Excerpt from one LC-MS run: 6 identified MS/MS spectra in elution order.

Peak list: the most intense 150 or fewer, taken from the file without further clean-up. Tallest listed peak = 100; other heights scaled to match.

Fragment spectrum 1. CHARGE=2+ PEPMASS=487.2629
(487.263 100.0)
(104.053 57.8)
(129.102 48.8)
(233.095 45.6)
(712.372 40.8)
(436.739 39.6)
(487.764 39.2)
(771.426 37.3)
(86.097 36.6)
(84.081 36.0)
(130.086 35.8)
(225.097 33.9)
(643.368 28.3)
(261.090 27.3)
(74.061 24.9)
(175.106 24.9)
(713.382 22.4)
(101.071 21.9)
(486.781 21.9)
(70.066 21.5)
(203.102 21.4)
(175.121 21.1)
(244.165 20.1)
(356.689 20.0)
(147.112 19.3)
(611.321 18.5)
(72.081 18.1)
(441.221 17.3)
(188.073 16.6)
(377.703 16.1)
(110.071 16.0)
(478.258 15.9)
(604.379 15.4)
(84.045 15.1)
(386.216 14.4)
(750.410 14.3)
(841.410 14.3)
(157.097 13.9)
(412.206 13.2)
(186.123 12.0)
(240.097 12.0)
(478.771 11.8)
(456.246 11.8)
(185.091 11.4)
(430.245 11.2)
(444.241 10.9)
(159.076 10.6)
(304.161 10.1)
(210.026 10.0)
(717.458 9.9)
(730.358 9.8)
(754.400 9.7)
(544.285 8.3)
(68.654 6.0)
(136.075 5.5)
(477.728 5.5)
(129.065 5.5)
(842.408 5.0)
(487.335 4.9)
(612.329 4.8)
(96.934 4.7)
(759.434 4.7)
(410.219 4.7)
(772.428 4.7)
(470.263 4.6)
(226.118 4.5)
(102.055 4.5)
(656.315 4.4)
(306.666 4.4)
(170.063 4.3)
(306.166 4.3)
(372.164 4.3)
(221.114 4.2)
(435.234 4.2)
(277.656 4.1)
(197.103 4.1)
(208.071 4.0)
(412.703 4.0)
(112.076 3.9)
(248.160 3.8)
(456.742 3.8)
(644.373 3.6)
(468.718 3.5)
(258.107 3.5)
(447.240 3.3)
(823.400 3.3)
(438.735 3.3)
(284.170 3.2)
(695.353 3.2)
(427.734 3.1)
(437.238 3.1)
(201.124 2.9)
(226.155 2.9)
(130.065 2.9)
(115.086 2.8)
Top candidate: TTQGRWPK
Est. probability: 0.99
Lower-ranked matches: none
Source protein: Large ribosomal subunit protein uL22 (RpL17, Q9W3W8)
Residues: 78-85
Peak annotations:
70.066  immonium P
74.061  a1
84.045  immonium Q-NH3
84.081  immonium K-NH3
101.071  immonium Q
129.102  y1-H2O
130.086  y1-NH3
147.112  y1
175.106  a2
185.091  b2-H2O
203.102  b2
226.155  y2-H2O
244.165  y2
377.703  y6-NH3 2+
386.216  y6 2+
427.734  y7-H2O 2+
430.245  y3
436.739  y7 2+
437.238  y7 2+ isotope
478.258  prec-H2O 2+
487.263  prec 2+
487.764  prec 2+ isotope
544.285  b5
643.368  y5
644.373  y5 isotope
730.358  b6
754.400  y6-NH3
771.426  y6
772.428  y6 isotope
Probable co-eluting peptide: METGLHER (2+), giving y1 175.121, b2 261.090, y2 304.161, y3 441.221, y5 611.321, y6 712.372, y7 841.410

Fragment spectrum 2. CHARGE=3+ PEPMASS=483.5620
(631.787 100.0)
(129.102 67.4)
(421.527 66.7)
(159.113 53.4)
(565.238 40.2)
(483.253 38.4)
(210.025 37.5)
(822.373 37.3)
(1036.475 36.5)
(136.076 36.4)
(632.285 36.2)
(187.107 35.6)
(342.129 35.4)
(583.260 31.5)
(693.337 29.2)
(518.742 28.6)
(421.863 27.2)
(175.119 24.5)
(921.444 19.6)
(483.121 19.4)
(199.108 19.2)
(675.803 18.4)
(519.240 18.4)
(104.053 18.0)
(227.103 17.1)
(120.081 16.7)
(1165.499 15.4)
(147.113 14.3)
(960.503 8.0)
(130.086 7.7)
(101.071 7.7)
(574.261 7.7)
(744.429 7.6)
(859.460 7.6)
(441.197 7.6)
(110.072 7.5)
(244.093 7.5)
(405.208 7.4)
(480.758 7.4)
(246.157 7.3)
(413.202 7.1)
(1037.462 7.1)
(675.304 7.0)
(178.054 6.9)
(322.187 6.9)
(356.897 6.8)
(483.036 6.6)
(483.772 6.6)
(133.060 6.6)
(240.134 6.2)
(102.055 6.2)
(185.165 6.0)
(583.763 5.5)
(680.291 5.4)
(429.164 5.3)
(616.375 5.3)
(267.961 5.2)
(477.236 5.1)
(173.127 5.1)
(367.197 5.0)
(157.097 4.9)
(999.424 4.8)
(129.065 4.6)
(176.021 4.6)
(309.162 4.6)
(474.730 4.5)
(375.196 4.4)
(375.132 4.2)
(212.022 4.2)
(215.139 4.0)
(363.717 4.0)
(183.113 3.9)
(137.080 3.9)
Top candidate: VSPEDVEKC(+57.02)TER
Est. probability: 0.99
Lower-ranked matches: none
Source protein: Eukaryotic translation initiation factor 2 subunit 1 (eIF2alpha, P41374)
Residues: 89-100
Peak annotations:
102.055  immonium E
159.113  a2
175.119  y1
187.107  b2
199.108  int PE-CO
227.103  int PE
342.129  int PED
405.208  y3
413.202  b4
421.527  y10 3+
421.863  y10 3+ isotope
429.164  int SPED
441.197  int PEDV
518.742  y8 2+
519.240  y8 2+ isotope
565.238  y4
574.261  y9-H2O 2+
583.260  y9 2+
583.763  y9 2+ isotope
631.787  y10 2+
632.285  y10 2+ isotope
675.304  y11 2+
693.337  y5
822.373  y6
921.444  y7
1036.475  y8

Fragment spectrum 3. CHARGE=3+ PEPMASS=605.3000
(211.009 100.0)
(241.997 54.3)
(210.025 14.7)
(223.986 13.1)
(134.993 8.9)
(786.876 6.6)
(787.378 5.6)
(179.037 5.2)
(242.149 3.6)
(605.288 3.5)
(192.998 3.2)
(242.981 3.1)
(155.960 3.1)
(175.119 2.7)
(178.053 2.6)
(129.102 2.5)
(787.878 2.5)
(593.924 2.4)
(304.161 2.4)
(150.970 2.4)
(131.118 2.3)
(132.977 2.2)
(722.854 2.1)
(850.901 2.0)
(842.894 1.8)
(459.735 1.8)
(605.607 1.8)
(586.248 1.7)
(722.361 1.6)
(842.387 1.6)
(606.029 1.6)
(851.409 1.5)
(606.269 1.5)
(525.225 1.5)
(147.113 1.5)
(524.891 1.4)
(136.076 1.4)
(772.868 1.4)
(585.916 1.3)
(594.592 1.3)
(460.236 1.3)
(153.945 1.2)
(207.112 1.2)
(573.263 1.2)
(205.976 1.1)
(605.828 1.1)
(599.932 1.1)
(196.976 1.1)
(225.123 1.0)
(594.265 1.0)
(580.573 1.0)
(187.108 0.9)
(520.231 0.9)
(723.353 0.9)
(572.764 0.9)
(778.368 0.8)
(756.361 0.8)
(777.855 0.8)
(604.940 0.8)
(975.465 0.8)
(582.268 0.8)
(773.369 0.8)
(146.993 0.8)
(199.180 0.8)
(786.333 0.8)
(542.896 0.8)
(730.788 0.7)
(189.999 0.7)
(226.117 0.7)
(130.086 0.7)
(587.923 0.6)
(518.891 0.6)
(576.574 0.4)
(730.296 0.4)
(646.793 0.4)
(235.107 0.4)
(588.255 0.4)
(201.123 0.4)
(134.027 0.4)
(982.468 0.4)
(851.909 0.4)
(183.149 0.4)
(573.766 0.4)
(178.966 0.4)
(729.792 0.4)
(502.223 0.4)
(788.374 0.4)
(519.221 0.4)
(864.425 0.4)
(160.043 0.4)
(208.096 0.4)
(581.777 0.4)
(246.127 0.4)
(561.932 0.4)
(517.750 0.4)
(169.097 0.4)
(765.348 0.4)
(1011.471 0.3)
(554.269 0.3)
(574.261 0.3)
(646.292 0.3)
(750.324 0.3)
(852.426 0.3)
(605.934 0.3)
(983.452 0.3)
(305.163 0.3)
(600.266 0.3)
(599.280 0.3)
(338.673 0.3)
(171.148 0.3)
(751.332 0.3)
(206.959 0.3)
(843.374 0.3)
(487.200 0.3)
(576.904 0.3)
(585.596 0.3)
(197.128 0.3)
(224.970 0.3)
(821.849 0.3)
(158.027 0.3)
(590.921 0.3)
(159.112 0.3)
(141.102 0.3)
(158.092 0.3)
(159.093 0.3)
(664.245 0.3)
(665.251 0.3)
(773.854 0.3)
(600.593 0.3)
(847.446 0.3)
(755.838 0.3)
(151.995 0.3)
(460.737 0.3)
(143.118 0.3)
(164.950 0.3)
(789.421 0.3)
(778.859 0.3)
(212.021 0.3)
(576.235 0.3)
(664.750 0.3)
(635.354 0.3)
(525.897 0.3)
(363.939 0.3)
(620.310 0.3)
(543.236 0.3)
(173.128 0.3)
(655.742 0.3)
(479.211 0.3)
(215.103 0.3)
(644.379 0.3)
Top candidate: IQEGFRTPETTFTMR
Est. probability: 0.90
Lower-ranked matches: none
Peak annotations:
158.092  y1-NH3
175.119  y1
225.123  b2-NH3
242.149  b2
554.269  y4
620.310  y10 2+
722.361  y12 2+
778.368  y13-NH3 2+
786.876  y13 2+
787.378  y13 2+ isotope
787.878  y13 2+ 2nd isotope
788.374  y13 2+ 3rd isotope
842.387  y14-NH3 2+
842.894  y14-NH3 2+ isotope
850.901  y14 2+
851.409  y14 2+ isotope
851.909  y14 2+ 2nd isotope
982.468  y8

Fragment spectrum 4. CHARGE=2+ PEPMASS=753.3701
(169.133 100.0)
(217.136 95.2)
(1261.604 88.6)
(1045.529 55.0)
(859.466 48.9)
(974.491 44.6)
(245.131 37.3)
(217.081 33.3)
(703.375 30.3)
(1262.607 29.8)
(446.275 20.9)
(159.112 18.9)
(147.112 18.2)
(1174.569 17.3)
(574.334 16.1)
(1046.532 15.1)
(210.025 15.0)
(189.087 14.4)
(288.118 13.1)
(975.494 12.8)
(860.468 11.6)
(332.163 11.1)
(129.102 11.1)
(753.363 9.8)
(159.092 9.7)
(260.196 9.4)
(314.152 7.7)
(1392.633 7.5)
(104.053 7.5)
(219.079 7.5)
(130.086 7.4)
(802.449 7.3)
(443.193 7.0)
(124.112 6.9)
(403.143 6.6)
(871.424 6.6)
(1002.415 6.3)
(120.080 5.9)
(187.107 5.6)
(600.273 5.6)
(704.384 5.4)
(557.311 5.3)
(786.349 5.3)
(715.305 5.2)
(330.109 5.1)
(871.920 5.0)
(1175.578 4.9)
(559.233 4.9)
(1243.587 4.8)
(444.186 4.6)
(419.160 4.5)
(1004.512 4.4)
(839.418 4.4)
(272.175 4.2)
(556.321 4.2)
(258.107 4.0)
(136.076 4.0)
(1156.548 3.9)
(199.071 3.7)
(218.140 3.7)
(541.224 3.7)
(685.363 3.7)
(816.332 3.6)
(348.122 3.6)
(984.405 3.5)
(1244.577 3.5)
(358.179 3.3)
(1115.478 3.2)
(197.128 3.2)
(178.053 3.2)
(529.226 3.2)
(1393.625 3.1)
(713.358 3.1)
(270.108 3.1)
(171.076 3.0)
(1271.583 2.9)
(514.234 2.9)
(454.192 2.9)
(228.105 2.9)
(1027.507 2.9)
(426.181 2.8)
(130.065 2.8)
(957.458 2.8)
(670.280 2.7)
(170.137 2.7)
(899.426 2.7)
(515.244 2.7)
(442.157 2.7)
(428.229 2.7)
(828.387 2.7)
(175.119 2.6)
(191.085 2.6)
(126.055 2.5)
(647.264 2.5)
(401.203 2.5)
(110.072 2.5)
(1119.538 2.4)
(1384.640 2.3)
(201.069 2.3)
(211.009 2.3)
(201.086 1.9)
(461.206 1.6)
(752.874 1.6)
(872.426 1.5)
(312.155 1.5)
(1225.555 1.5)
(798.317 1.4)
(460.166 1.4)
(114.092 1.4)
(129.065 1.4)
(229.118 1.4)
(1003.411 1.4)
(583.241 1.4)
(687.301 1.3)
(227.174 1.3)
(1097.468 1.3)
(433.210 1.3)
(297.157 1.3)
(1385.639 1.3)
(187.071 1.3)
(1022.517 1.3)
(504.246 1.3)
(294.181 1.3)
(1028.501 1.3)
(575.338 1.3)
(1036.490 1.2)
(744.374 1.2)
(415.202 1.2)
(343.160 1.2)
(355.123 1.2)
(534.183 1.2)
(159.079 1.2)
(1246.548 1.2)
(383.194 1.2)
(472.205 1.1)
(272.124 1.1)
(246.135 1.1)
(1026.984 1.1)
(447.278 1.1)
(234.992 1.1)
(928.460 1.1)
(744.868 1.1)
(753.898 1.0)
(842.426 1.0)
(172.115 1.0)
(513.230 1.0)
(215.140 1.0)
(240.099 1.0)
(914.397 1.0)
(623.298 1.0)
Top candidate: LMSEADGVEQWIK
Est. probability: 0.99
Lower-ranked matches: none
Source protein: Spectrin beta chain (beta-Spec, Q00963)
Residues: 851-863
Peak annotations:
104.053  immonium M
129.102  y1-H2O
130.086  y1-NH3
147.112  y1
159.092  immonium W
187.071  int AD
189.087  int SE-CO
191.085  int MS-CO
199.071  int SE-H2O
201.069  int MS-H2O
201.086  int EA
217.081  int SE
217.136  a2
218.140  a2 isotope
219.079  int MS
229.118  int VE
240.099  int EQ-H2O
245.131  b2
246.135  b2 isotope
258.107  int EQ
260.196  y2
270.108  int SEA-H2O
272.124  int DGV
288.118  int SEA
314.152  b3-H2O
330.109  int MSE-H2O
332.163  b3
343.160  int ADGV
348.122  int MSE
403.143  int SEAD
419.160  int MSEA
428.229  int QWI
433.210  a4
443.193  b4-H2O
444.186  int EQW
446.275  y3
447.278  y3 isotope
461.206  b4
514.234  b5-H2O
556.321  y4-H2O
557.311  y4-NH3
574.334  y4
575.338  y4 isotope
647.264  b6
685.363  y5-H2O
703.375  y5
704.384  y5 isotope
753.363  prec 2+
802.449  y6
859.466  y7
860.468  y7 isotope
914.397  b9-H2O
957.458  y8-NH3
974.491  y8
975.494  y8 isotope
1045.529  y9
1046.532  y9 isotope
1174.569  y10
1175.578  y10 isotope
1243.587  y11-H2O
1246.548  b11
1261.604  y11
1262.607  y11 isotope
1392.633  y12
1393.625  y12 isotope

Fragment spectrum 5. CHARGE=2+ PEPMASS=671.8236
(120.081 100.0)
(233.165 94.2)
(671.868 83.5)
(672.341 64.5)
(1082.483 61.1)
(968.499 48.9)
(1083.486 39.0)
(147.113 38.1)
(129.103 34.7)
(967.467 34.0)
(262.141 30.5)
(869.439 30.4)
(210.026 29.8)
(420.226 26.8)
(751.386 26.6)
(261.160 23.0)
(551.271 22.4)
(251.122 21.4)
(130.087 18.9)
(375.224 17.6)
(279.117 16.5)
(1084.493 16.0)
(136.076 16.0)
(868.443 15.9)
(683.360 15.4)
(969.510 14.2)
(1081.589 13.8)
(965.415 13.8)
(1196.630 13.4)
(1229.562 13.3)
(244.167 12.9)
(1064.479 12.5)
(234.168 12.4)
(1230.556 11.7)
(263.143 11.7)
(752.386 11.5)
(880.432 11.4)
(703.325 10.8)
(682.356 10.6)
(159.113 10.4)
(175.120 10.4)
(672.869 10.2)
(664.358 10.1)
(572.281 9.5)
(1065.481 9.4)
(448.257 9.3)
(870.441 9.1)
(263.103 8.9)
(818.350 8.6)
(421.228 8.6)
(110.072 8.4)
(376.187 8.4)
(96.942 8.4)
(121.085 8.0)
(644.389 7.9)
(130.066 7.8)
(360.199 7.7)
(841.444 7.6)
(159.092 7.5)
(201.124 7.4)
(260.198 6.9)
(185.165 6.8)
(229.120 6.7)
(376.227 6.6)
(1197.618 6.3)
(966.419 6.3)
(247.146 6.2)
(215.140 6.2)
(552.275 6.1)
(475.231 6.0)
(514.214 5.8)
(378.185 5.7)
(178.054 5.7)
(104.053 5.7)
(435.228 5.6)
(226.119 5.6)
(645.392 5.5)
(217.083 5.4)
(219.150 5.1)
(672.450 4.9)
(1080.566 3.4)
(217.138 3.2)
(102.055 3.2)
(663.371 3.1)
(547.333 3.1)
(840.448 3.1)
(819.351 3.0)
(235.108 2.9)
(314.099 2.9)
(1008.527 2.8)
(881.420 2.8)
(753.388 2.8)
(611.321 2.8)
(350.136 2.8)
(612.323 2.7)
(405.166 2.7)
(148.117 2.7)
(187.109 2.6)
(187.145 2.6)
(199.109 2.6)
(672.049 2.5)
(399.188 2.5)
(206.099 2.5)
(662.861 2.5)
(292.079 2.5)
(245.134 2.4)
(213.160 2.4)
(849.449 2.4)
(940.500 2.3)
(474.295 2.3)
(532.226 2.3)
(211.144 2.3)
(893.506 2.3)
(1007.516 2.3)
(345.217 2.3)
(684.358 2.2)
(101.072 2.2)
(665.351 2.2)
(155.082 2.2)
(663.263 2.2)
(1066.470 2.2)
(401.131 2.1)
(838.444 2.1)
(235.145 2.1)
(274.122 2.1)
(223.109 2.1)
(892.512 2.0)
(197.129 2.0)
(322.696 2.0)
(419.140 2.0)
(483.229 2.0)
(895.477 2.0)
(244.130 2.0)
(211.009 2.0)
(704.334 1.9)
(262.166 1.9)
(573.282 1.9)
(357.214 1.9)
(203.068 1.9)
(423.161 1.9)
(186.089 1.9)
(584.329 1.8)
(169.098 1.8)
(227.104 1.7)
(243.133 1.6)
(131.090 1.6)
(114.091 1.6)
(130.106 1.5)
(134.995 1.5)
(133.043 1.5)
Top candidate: LFDSESLMC(+57.02)LK
Est. probability: 0.99
Lower-ranked matches: none
Source protein: Eukaryotic translation initiation factor 3 subunit I (eIF3i, O02195)
Residues: 216-226
Peak annotations:
102.055  immonium E
104.053  immonium M
120.081  immonium F
121.085  immonium F isotope
129.103  y1-H2O
130.087  y1-NH3
130.106  y1-H2O isotope
131.090  y1-NH3 isotope
133.043  immonium C(cam)
147.113  y1
148.117  y1 isotope
201.124  int SL
203.068  int DS
217.083  int SE
217.138  int LM-CO
233.165  a2
234.168  a2 isotope
235.108  int FD-CO
245.134  int LM
260.198  y2
261.160  b2
262.166  b2 isotope
263.103  int FD
274.122  int C(+57.02)L
292.079  int MC(+57.02)
350.136  int FDS
376.187  b3
405.166  int LMC(+57.02)
419.140  int DSES
420.226  y3
421.228  y3 isotope
475.231  y8-H2O 2+
551.271  y4
552.275  y4 isotope
664.358  y5
751.386  y6
752.386  y6 isotope
753.388  y6 2nd isotope
880.432  y7
967.467  y8
1064.479  y9-H2O
1065.481  y9-H2O isotope
1082.483  y9
1083.486  y9 isotope
1084.493  y9 2nd isotope
1229.562  y10
1230.556  y10 isotope

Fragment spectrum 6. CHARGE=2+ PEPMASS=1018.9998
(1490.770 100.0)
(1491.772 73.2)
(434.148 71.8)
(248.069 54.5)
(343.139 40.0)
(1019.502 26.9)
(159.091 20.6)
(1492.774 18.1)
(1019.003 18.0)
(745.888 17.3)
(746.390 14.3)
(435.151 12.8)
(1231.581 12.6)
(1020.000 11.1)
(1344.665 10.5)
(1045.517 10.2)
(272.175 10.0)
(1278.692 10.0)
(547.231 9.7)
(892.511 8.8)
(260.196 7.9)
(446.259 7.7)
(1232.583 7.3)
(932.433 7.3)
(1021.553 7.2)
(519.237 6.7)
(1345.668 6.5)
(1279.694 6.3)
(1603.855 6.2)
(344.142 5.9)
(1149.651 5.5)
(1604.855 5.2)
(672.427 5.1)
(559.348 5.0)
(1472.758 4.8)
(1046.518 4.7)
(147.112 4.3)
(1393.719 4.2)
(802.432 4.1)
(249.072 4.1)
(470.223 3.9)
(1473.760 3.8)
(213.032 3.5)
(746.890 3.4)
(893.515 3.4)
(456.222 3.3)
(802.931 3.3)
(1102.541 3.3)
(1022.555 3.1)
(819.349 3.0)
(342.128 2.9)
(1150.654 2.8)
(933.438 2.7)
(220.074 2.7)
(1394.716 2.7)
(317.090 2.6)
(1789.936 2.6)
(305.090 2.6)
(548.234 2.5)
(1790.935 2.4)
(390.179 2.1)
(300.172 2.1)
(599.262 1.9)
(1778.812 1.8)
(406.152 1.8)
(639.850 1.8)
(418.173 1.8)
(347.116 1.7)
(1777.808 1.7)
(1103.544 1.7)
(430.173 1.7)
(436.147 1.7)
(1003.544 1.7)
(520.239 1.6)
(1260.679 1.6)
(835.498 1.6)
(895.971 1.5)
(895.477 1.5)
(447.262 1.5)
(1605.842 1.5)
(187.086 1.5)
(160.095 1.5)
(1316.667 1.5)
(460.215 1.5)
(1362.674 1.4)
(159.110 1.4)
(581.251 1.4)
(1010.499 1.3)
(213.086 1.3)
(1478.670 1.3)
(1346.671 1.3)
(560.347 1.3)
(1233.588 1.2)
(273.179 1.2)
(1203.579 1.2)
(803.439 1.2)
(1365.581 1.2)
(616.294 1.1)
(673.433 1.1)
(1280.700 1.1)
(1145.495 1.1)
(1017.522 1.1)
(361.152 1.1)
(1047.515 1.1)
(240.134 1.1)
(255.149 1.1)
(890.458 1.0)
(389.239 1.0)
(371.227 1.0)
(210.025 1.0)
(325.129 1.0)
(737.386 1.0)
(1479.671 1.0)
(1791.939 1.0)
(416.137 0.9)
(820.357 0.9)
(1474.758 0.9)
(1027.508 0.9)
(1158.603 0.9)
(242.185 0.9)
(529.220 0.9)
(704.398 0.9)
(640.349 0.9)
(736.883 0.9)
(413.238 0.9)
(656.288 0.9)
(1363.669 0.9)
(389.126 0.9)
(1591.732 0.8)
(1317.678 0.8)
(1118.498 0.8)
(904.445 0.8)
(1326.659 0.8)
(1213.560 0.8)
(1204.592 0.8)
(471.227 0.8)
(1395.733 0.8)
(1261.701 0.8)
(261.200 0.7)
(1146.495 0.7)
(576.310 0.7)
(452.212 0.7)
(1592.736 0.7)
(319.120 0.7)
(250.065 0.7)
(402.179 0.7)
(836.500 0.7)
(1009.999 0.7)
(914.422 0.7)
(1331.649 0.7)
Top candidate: SC(+57.02)WIPDEKEGYLLGEIK
Est. probability: 0.99
Lower-ranked matches: none
Peak annotations:
147.112  y1
159.091  immonium W
160.095  immonium W isotope
213.086  int PD
220.074  a2
242.185  y2-H2O
248.069  b2
249.072  b2 isotope
260.196  y2
261.200  y2 isotope
272.175  int WI-CO
273.179  int WI-CO isotope
300.172  int WI
319.120  int C(+57.02)W-CO
342.128  int PDE
347.116  int C(+57.02)W
371.227  y3-H2O
389.239  y3
406.152  a3
413.238  int LLGE
416.137  b3-H2O
434.148  b3
435.151  b3 isotope
446.259  y4
447.262  int GYLL
470.223  int PDEK
471.227  int PDEK isotope
519.237  a4
520.239  a4 isotope
529.220  b4-H2O
547.231  b4
548.234  b4 isotope
559.348  y5
560.347  y5 isotope
599.262  int PDEKE
639.850  y11 2+
640.349  y11 2+ isotope
656.288  int PDEKEG
672.427  y6
673.433  y6 isotope
736.883  y13-H2O 2+
737.386  y13-H2O 2+ isotope
745.888  y13 2+
746.390  y13 2+ isotope
746.890  y13 2+ 2nd isotope
802.432  y14 2+
802.931  y14 2+ isotope
803.439  y14 2+ 2nd isotope
835.498  y7
836.500  y7 isotope
892.511  y8
893.515  y8 isotope
895.477  y15 2+
895.971  y15 2+ isotope
1003.544  y9-H2O
1009.999  prec-H2O 2+
1010.499  prec-H2O 2+ isotope
1019.003  prec 2+
1019.502  prec 2+ isotope
1020.000  prec 2+ 2nd isotope
1021.553  y9
1022.555  y9 isotope
1145.495  b9
1146.495  b9 isotope
1149.651  y10
1150.654  y10 isotope
1260.679  y11-H2O
1278.692  y11
1279.694  y11 isotope
1280.700  y11 2nd isotope
1365.581  b11
1393.719  y12
1394.716  y12 isotope
1472.758  y13-H2O
1473.760  y13-H2O isotope
1474.758  y13-H2O 2nd isotope
1478.670  b12
1479.671  b12 isotope
1490.770  y13
1491.772  y13 isotope
1492.774  y13 2nd isotope
1591.732  b13
1592.736  b13 isotope
1603.855  y14
1604.855  y14 isotope
1777.808  b15
1778.812  b15 isotope
1789.936  y15
1790.935  y15 isotope
1791.939  y15 2nd isotope

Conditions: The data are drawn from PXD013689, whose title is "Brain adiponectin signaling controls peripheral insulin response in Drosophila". The sample comes from Drosophila melanogaster. Anti-Myc µMACS immunoprecipitation from whole larval lysate, SDS elution, trypsin digestion, nanoLC-MS/MS on EASY-nLC 1000 with Q Exactive Plus; Mascot/Proline identification, spectral-count quantification with an edgeR negative-binomial test. Sample conditions: material: whole larvae lysate; extract: anti-Myc immunoprecipitation. Protein digestion was performed with trypsin.